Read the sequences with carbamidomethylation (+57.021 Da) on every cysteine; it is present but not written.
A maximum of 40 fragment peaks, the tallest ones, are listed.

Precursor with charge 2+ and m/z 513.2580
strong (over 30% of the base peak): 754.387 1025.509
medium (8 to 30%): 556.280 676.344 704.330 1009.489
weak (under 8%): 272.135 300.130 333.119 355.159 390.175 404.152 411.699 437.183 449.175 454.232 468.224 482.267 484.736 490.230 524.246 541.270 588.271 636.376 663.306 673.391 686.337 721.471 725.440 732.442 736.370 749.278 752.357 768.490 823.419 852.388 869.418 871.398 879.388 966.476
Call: RDPTAYFR
ID confidence: 98%
Competing matches: n/a
Share of listed intensity explained: 67%; Cleavages seen: 5 of 7; Source protein: Isoform 2 of Transmembrane protein 254 (Tmem254, P0DN89-2); Residues: 10-17; Stretches of unproven order: P3-T4, F7-R8
Fragment assignments:
m/z 272.135: b2
m/z 468.224: y3-NH3
m/z 524.246: b5-NH3
m/z 541.270: b5
m/z 556.280: y4
m/z 676.344: a6
m/z 686.337: b6-H2O
m/z 704.330: b6
m/z 736.370: y6-H2O
m/z 754.387: y6
m/z 852.388: y7-NH3
m/z 869.418: y7
m/z 1025.509: prec

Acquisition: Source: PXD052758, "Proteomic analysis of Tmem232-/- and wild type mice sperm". Taxon: Mus musculus. Sample conditions: material: sperm from caudal epididymis; time: 8 weeks old; multiplexed genotypes: Tmem232 knockout and wild type. Proteolysis was carried out with trypsin. MS/MS acquired on timsTOF Pro. Where isotope peaks gave a fragment's charge, it was converted to its singly charged m/z.